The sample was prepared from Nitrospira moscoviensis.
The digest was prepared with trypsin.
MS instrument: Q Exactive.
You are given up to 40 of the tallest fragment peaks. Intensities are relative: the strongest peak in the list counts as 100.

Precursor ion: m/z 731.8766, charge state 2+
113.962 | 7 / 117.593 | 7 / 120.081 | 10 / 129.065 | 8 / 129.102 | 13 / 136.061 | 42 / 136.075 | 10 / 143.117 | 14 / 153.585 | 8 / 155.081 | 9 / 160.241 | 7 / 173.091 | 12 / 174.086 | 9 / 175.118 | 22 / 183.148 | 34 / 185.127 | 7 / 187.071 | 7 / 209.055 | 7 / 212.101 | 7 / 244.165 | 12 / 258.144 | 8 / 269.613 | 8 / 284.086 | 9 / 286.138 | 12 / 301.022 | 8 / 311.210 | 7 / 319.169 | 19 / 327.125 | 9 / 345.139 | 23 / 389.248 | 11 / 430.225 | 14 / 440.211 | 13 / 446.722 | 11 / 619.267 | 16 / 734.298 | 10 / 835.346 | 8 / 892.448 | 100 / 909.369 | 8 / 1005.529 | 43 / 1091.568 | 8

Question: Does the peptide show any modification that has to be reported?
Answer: No modifications to list.

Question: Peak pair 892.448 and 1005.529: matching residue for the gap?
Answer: The gap comes to 113.081. The residue that fits is leucine or isoleucine (L/I), residue mass 113.084.

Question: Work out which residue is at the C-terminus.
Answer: That is arginine (R).

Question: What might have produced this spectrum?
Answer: ATDGILPYQDITR (prob. 99%)

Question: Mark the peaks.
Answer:
ion	m/z
y7	892.448
y8	1005.529
b4	345.139
y1	175.118
b5-H2O	440.211
b2	173.091
internal DGI	286.138
y3	389.248
y7^2+	446.722
immonium Y	136.075
b4-H2O	327.125
b2-H2O	155.081

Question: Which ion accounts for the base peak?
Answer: m/z 892.448 is identified as y7, representing the last 7 residues (PYQDITR), charge 1+.

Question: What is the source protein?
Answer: Putative 2-deoxycytidine 5-triphosphate deaminase (NITMOv2_4080, A0A0K2GHY9), residues 5 to 17.